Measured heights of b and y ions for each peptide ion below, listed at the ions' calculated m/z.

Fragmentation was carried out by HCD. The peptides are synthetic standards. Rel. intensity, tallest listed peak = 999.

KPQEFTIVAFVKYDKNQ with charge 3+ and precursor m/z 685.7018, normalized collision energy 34
mz:147.076 int:986 <y1>
mz:195.111 int:26 <y3(2+)>
mz:226.155 int:224 <b2>
mz:261.119 int:237 <y2>
mz:354.214 int:66 <b3>
mz:366.190 int:39 <b6(2+)>
mz:389.214 int:210 <y3>
mz:398.203 int:131 <y6(2+)>
mz:422.732 int:39 <b7(2+)>
mz:447.738 int:53 <y7(2+)>
mz:472.266 int:92 <b8(2+)>
mz:483.256 int:105 <b4>
mz:504.241 int:237 <y4>
mz:507.785 int:79 <b9(2+)>
mz:556.790 int:66 <y9(2+)>
mz:630.325 int:145 <b5>
mz:667.305 int:513 <y5>
mz:731.372 int:644 <b6>
mz:795.400 int:618 <y6>
mz:833.946 int:131 <b14(2+)>
mz:844.456 int:999 <b7>
mz:851.446 int:53 <y14(2+)>
mz:894.468 int:250 <y7>
mz:897.993 int:66 <b15(2+)>
mz:915.475 int:118 <y15(2+)>
mz:943.525 int:329 <b8>
mz:964.002 int:79 <y16(2+)>
mz:1014.562 int:513 <b9>
mz:1041.536 int:197 <y8>
mz:1112.573 int:263 <y9>
mz:1161.630 int:250 <b10>
mz:1211.642 int:105 <y10>
mz:1260.699 int:105 <b11>
mz:1425.774 int:39 <y12>

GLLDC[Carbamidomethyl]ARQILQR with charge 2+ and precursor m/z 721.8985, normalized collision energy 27
mz:171.113 int:30 <b2>
mz:175.119 int:240 <y1>
mz:284.197 int:30 <b3>
mz:303.178 int:50 <y2>
mz:399.224 int:60 <b4>
mz:416.262 int:60 <y3>
mz:442.775 int:10 <y7(2+)>
mz:457.729 int:20 <b8(2+)>
mz:514.271 int:40 <b9(2+)>
mz:522.790 int:999 <y8(2+)>
mz:529.346 int:20 <y4>
mz:570.813 int:10 <b10(2+)>
mz:634.843 int:30 <b11(2+)>
mz:636.846 int:20 <y10(2+)>
mz:657.404 int:70 <y5>
mz:786.393 int:40 <b7>
mz:914.451 int:30 <b8>
mz:1027.535 int:110 <b9>
mz:1140.619 int:70 <b10>
mz:1268.678 int:130 <b11>

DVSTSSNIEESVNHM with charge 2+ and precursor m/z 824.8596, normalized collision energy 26
mz:150.058 int:30 <y1>
mz:215.103 int:529 <b2>
mz:287.117 int:140 <y2>
mz:302.135 int:220 <b3>
mz:401.160 int:260 <y3>
mz:403.182 int:50 <b4>
mz:490.214 int:50 <b5>
mz:500.229 int:130 <y4>
mz:577.246 int:30 <b6>
mz:580.256 int:30 <y10(2+)>
mz:587.261 int:400 <y5>
mz:623.772 int:50 <y11(2+)>
mz:674.296 int:100 <y12(2+)>
mz:691.289 int:130 <b7>
mz:716.303 int:350 <y6>
mz:717.812 int:230 <y13(2+)>
mz:804.373 int:190 <b8>
mz:845.346 int:999 <y7>
mz:933.416 int:30 <b9>
mz:958.430 int:320 <y8>
mz:1062.459 int:30 <b10>
mz:1072.473 int:320 <y9>
mz:1159.505 int:390 <y10>
mz:1246.537 int:400 <y11>
mz:1347.584 int:120 <y12>
mz:1434.617 int:110 <y13>

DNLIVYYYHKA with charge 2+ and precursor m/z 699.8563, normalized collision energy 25
mz:218.150 int:80 <y2>
mz:230.077 int:559 <b2>
mz:343.161 int:849 <b3>
mz:355.209 int:100 <y3>
mz:456.245 int:360 <b4>
mz:472.237 int:20 <y7(2+)>
mz:518.272 int:90 <y4>
mz:528.779 int:60 <y8(2+)>
mz:555.314 int:120 <b5>
mz:585.321 int:120 <y9(2+)>
mz:642.343 int:40 <y10(2+)>
mz:681.336 int:160 <y5>
mz:718.377 int:40 <b6>
mz:844.399 int:559 <y6>
mz:881.440 int:20 <b7>
mz:943.467 int:999 <y7>
mz:1044.504 int:20 <b8>
mz:1056.551 int:440 <y8>
mz:1169.635 int:70 <y9>
mz:1181.563 int:40 <b9>

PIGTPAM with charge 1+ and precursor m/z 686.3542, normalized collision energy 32
mz:150.058 int:20 <y1>
mz:211.144 int:350 <b2>
mz:221.095 int:80 <y2>
mz:268.166 int:280 <b3>
mz:318.148 int:999 <y3>
mz:369.213 int:529 <b4>
mz:419.196 int:70 <y4>
mz:466.266 int:30 <b5>
mz:476.217 int:30 <y5>
mz:537.303 int:40 <b6>
mz:589.301 int:20 <y6>

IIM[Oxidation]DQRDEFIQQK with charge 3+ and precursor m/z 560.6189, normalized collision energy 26
mz:147.113 int:20 <y1>
mz:227.175 int:120 <b2>
mz:275.171 int:20 <y2>
mz:374.211 int:30 <b3>
mz:403.230 int:20 <y3>
mz:489.238 int:20 <b4>
mz:516.314 int:20 <y4>
mz:532.280 int:10 <y8(2+)>
mz:596.309 int:180 <y9(2+)>
mz:653.823 int:160 <y10(2+)>
mz:663.382 int:20 <y5>
mz:727.341 int:999 <y11(2+)>
mz:783.883 int:390 <y12(2+)>
mz:1164.535 int:10 <b9>

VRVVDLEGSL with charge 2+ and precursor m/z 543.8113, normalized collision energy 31
mz:132.102 int:589 <y1>
mz:219.134 int:390 <y2>
mz:256.177 int:60 <b2>
mz:276.155 int:70 <y3>
mz:341.716 int:40 <b6(2+)>
mz:355.245 int:30 <b3>
mz:405.198 int:30 <y4>
mz:406.237 int:60 <b7(2+)>
mz:454.314 int:160 <b4>
mz:569.341 int:809 <b5>
mz:682.425 int:659 <b6>
mz:811.467 int:999 <b7>
mz:868.489 int:919 <b8>
mz:955.521 int:509 <b9>

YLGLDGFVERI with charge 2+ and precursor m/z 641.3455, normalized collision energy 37
mz:277.155 int:260 <b2>
mz:288.203 int:110 <y2>
mz:334.176 int:250 <b3>
mz:417.246 int:60 <y3>
mz:516.314 int:110 <y4>
mz:663.382 int:60 <y5>
mz:720.404 int:689 <y6>
mz:835.431 int:470 <y7>
mz:948.515 int:90 <y8>
mz:1005.536 int:999 <y9>
mz:1118.620 int:90 <y10>

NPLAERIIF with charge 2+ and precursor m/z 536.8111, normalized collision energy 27
mz:166.086 int:360 <y1>
mz:212.103 int:170 <b2>
mz:279.170 int:130 <y2>
mz:325.187 int:290 <b3>
mz:341.188 int:110 <b6(2+)>
mz:392.254 int:10 <y3>
mz:396.224 int:70 <b4>
mz:397.730 int:220 <b7(2+)>
mz:431.263 int:40 <y7(2+)>
mz:454.272 int:140 <b8(2+)>
mz:479.790 int:559 <y8(2+)>
mz:525.267 int:20 <b5>
mz:548.355 int:80 <y4>
mz:677.398 int:340 <y5>
mz:681.368 int:100 <b6>
mz:748.435 int:999 <y6>
mz:794.452 int:390 <b7>
mz:861.519 int:350 <y7>
mz:907.536 int:150 <b8>
mz:958.572 int:40 <y8>

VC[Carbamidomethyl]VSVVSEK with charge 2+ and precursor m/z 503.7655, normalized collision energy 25
mz:147.113 int:50 <y1>
mz:260.106 int:729 <b2>
mz:276.155 int:30 <y2>
mz:359.175 int:110 <b3>
mz:363.187 int:150 <y3>
mz:446.207 int:40 <b4>
mz:454.231 int:260 <y8(2+)>
mz:462.256 int:110 <y4>
mz:545.275 int:30 <b5>
mz:561.324 int:70 <y5>
mz:648.356 int:569 <y6>
mz:747.425 int:999 <y7>
mz:907.455 int:260 <y8>

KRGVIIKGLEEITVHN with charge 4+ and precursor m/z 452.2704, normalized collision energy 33
mz:133.061 int:320 <y1>
mz:235.622 int:90 <y4(2+)>
mz:270.120 int:999 <y2>
mz:277.692 int:50 <b5(2+)>
mz:285.203 int:30 <b2>
mz:292.164 int:30 <y5(2+)>
mz:365.573 int:20 <b10(3+)>
mz:369.188 int:280 <y3>
mz:398.282 int:50 <b7(2+)>
mz:408.587 int:50 <b11(3+)>
mz:426.793 int:70 <b8(2+)>
mz:441.293 int:40 <b4>
mz:470.236 int:789 <y4>
mz:483.335 int:120 <b9(2+)>
mz:547.856 int:280 <b10(2+)>
mz:554.377 int:80 <b5>
mz:570.306 int:30 <y10(2+)>
mz:583.320 int:160 <y5>
mz:612.377 int:579 <b11(2+)>
mz:667.461 int:160 <b6>
mz:668.919 int:30 <b12(2+)>
mz:712.362 int:50 <y6>
mz:795.556 int:50 <b7>
mz:852.578 int:20 <b8>

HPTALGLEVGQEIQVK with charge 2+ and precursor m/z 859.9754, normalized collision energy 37
mz:147.113 int:90 <y1>
mz:235.119 int:999 <b2>
mz:246.181 int:100 <y2>
mz:336.167 int:20 <b3>
mz:374.240 int:70 <y3>
mz:407.204 int:30 <b4>
mz:410.222 int:30 <b8(2+)>
mz:487.324 int:70 <y4>
mz:488.267 int:20 <b10(2+)>
mz:520.288 int:20 <b5>
mz:577.309 int:30 <b6>
mz:616.366 int:50 <y5>
mz:616.817 int:20 <b12(2+)>
mz:690.393 int:40 <b7>
mz:744.425 int:10 <y6>
mz:801.446 int:180 <y7>
mz:819.436 int:120 <b8>
mz:900.515 int:100 <y8>
mz:918.504 int:50 <b9>
mz:975.526 int:30 <b10>
mz:1029.557 int:40 <y9>
mz:1103.584 int:30 <b11>
mz:1199.663 int:80 <y11>
mz:1232.627 int:90 <b12>
mz:1312.747 int:20 <y12>
mz:1345.711 int:30 <b13>
mz:1383.784 int:30 <y13>
mz:1484.832 int:10 <y14>